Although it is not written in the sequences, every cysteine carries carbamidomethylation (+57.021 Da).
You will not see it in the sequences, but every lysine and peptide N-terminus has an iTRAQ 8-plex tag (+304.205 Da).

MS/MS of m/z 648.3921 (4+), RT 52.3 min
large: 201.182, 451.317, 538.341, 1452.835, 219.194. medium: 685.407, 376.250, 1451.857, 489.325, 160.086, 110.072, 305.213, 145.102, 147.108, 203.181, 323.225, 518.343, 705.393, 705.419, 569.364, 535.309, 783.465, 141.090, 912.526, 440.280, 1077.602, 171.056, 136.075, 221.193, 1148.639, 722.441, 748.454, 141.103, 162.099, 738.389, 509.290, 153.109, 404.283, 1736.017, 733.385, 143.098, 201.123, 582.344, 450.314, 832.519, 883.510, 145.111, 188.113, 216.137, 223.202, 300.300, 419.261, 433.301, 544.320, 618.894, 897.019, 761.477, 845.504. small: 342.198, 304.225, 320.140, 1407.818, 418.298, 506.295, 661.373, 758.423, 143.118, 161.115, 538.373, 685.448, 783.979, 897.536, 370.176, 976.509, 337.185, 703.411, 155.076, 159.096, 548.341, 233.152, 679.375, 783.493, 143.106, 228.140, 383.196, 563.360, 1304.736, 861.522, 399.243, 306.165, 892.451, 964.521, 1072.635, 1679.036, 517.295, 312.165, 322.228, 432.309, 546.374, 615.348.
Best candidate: ALTDKVTDLLGGLFSK (near certain)
PTMs: only the fixed ones
Monoisotopic mass: 2589.5510 Da
Precursor error: -4.5 ppm
Backbone bonds with an ion: 13 of 15
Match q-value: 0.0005
Stretches of unproven order: T3-D4, T7-D8
Fragment assignments: [(342.20, "int. DLL"), (376.25, "b1"), (419.26, "y5-H2O(2+)"), (433.30, "y1-H2O"), (451.32, "y1"), (489.33, "b2"), (538.34, "y2"), (569.36, "b5(2+)"), (618.89, "b6(2+)"), (685.41, "y3"), (705.42, "b4"), (783.47, "b9(2+)"), (897.02, "b12(2+)"), (912.53, "y6"), (1452.84, "b8"), (1679.04, "b10"), (1736.02, "b11")]

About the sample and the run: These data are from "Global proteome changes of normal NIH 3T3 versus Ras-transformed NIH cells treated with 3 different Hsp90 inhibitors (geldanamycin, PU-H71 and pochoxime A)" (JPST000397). The sample under study is from Mus musculus. Recorded for this sample: material: cultured fibroblast cells; time: 24 h treatment; medium: DMEM with 10% fetal bovine serum; mixed in run: normal NIH-3T3 and Ras-transformed NIH-3T3 cells treated with vehicle (DMSO), geldanamycin, PU-H71 or pochoxime A. Enzyme used for proteolysis: trypsin. MS/MS acquired on TripleTOF 5600.